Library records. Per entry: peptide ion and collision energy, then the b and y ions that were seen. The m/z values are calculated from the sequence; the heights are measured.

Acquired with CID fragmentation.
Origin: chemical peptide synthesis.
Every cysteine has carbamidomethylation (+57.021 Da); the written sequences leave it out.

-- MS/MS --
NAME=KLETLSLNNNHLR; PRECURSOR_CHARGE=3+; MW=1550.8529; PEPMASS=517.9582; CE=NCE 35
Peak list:
Peak: 175.119, Intensity: 4 "y1"
Peak: 213.135, Intensity: 2 "y3²⁺"
Peak: 242.186, Intensity: 3 "b2"
Peak: 270.156, Intensity: 1 "y4²⁺"
Peak: 288.203, Intensity: 8 "y2"
Peak: 327.178, Intensity: 5 "y5²⁺"
Peak: 336.700, Intensity: 1 "b6²⁺"
Peak: 371.229, Intensity: 3 "b3"
Peak: 384.199, Intensity: 8 "y6²⁺"
Peak: 425.262, Intensity: 11 "y3"
Peak: 440.741, Intensity: 5 "y7²⁺"
Peak: 472.277, Intensity: 2 "b4"
Peak: 484.257, Intensity: 15 "y8²⁺"
Peak: 507.285, Intensity: 81 "b9²⁺"
Peak: 539.305, Intensity: 8 "y4"
Peak: 540.799, Intensity: 6 "y9²⁺"
Peak: 585.361, Intensity: 4 "b5"
Peak: 591.323, Intensity: 22 "y10²⁺"
Peak: 632.836, Intensity: 7 "b11²⁺"
Peak: 653.348, Intensity: 12 "y5"
Peak: 655.844, Intensity: 67 "y11²⁺"
Peak: 672.393, Intensity: 8 "b6"
Peak: 689.378, Intensity: 5 "b12²⁺"
Peak: 712.386, Intensity: 100 "y12²⁺"
Peak: 767.391, Intensity: 16 "y6"
Peak: 785.477, Intensity: 5 "b7"
Peak: 880.475, Intensity: 4 "y7"
Peak: 899.520, Intensity: 3 "b8"
Peak: 967.507, Intensity: 5 "y8"

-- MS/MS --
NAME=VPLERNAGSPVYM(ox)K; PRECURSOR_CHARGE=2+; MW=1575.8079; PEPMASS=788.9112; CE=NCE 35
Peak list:
Peak: 294.148, Intensity: 9 "y2"
Peak: 310.213, Intensity: 1 "b3"
Peak: 399.197, Intensity: 2 "y7²⁺"
Peak: 419.233, Intensity: 1 "b8²⁺"
Peak: 434.715, Intensity: 1 "y8²⁺"
Peak: 439.255, Intensity: 14 "b4"
Peak: 457.212, Intensity: 19 "y3"
Peak: 462.749, Intensity: 2 "b9²⁺"
Peak: 491.737, Intensity: 1 "y9²⁺"
Peak: 511.275, Intensity: 15 "b10²⁺"
Peak: 556.280, Intensity: 3 "y4"
Peak: 560.809, Intensity: 9 "b11²⁺"
Peak: 569.787, Intensity: 12 "y10²⁺"
Peak: 595.356, Intensity: 7 "b5"
Peak: 634.309, Intensity: 13 "y11²⁺"
Peak: 642.341, Intensity: 20 "b12²⁺"
Peak: 653.333, Intensity: 37 "y5"
Peak: 690.851, Intensity: 10 "y12²⁺"
Peak: 709.399, Intensity: 9 "b6"
Peak: 715.858, Intensity: 15 "b13²⁺"
Peak: 739.377, Intensity: 44 "y13²⁺"
Peak: 740.365, Intensity: 15 "y6"
Peak: 780.436, Intensity: 100 "b7"
Peak: 797.386, Intensity: 4 "y7"
Peak: 837.458, Intensity: 11 "b8"
Peak: 868.423, Intensity: 5 "y8"
Peak: 924.490, Intensity: 66 "b9"
Peak: 982.466, Intensity: 4 "y9"
Peak: 1021.543, Intensity: 4 "b10"
Peak: 1120.611, Intensity: 64 "b11"
Peak: 1138.567, Intensity: 7 "y10"
Peak: 1267.610, Intensity: 3 "y11"
Peak: 1283.674, Intensity: 43 "b12"
Peak: 1380.694, Intensity: 3 "y12"
Peak: 1430.710, Intensity: 11 "b13"

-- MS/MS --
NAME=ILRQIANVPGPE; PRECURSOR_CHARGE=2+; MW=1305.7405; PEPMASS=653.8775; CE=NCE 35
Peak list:
Peak: 245.113, Intensity: 14 "y2"
Peak: 302.135, Intensity: 4 "y3"
Peak: 383.277, Intensity: 1 "b3"
Peak: 399.187, Intensity: 73 "y4"
Peak: 498.256, Intensity: 9 "y5"
Peak: 503.314, Intensity: 1 "b9²⁺"
Peak: 511.335, Intensity: 1 "b4"
Peak: 531.825, Intensity: 2 "b10²⁺"
Peak: 540.793, Intensity: 9 "y10²⁺"
Peak: 580.351, Intensity: 7 "b11²⁺"
Peak: 597.336, Intensity: 2 "y11²⁺"
Peak: 612.299, Intensity: 2 "y6"
Peak: 624.419, Intensity: 7 "b5"
Peak: 683.336, Intensity: 3 "y7"
Peak: 695.456, Intensity: 5 "b6"
Peak: 796.420, Intensity: 1 "y8"
Peak: 809.499, Intensity: 11 "b7"
Peak: 908.568, Intensity: 100 "b8"
Peak: 924.479, Intensity: 1 "y9"
Peak: 1062.642, Intensity: 4 "b10"